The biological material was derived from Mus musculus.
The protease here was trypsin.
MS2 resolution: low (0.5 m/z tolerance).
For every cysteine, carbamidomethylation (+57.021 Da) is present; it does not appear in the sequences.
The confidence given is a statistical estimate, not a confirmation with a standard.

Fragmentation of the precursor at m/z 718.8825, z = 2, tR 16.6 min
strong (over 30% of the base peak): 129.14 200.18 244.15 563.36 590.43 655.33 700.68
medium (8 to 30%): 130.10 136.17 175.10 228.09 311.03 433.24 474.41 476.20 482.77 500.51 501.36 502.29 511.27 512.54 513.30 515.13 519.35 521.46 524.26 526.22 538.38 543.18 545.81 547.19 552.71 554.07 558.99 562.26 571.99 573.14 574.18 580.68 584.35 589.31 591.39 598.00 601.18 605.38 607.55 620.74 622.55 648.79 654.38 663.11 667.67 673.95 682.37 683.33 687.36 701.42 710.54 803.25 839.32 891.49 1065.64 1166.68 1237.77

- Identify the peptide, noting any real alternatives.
  1. AKATSSATTTATTPK 99%

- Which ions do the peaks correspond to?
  [(244.15, "y2"), (891.49, "y9"), (1065.64, "y11"), (1166.68, "y12"), (1237.77, "y13"), (200.18, "b2"), (129.14, "y1-H2O"), (701.42, "b8-NH3 or y7-H2O")]

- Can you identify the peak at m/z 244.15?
  The identity of the m/z 244.15 peak is y2: the last 2 residues (PK), charge 1+.

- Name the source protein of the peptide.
  Uncharacterized protein C19orf47 homolog (2310022A10Rik, G5E8E3), residues 305 to 319.

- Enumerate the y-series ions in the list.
  y2, y9, y11, y12 and y13.

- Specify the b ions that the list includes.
  b2.